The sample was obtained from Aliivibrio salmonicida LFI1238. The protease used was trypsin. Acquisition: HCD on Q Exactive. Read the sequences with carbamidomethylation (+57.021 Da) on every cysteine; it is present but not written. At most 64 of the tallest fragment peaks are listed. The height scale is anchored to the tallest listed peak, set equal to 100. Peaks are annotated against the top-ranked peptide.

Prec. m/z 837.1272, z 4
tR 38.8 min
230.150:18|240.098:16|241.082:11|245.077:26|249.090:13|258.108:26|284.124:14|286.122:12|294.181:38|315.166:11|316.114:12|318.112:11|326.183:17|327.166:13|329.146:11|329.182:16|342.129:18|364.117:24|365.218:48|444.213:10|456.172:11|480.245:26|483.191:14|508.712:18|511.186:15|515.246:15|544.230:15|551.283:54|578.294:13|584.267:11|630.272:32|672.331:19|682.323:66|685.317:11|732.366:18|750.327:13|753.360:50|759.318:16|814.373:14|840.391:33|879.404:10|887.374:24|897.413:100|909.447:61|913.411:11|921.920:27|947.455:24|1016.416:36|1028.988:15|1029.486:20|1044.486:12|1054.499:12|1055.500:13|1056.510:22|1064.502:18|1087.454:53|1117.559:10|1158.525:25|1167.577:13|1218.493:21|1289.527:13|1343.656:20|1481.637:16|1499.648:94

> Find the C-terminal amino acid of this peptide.
K (lysine).

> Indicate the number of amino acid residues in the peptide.
The peptide is 32 residues long.

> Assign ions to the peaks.
294.181: y2 +FK | 365.218: y3 +A | 480.245: y4 +D | 551.283: y5 +A | 682.323: y6 +M | 753.360: y7 +A | 840.391: y8 +S | 897.413: y9 +G | 1044.486: y10 +F | 1158.525: y12 +GG | 1499.648: y15 +PED | 750.327: y15++ | 814.373: y16++ +K | 921.920: y18++ +NT | 1028.988: y20++ +TL | 1064.502: y21++ +A | 315.166: b3 +AKD | 444.213: b4 +E | 515.246: b5 +A | 630.272: b6 +D | 759.318: b7 +E | 887.374: b8 +Q | 1016.416: b9 +E | 508.712: b9++ | 1087.454: b10 +A | 544.230: b10++ | 1218.493: b11 +M | 1289.527: b12 +A | 879.404: y9-H2O | 1481.637: y15-H2O | 913.411: y18-NH3++ | 1055.500: y21-H2O++ | 230.150: int. TK | 240.098: int. EQ-H2O | 245.077: int. DE | 258.108: int. EQ | 316.114: int. DEA | 318.112: int. MAD | 329.146: int. QEA | 329.182: int. TLN | 342.129: int. PED | 456.172: int. PEDGG | 1029.486: y20++ M+1

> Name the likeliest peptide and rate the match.
AKDEADEQEAMATLNTKPEDGGFGSAMADAFK
Conf.: high, 99%

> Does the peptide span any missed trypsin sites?
1: after K2.

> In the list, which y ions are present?
y2, y3, y4, y5, y6, y7, y8, y9, y10, y12, y15, y16, y18, y20 and y21.

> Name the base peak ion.
The peak at m/z 897.413 is assigned to y9, which represents the last 9 residues (GSAMADAFK), charge 1+.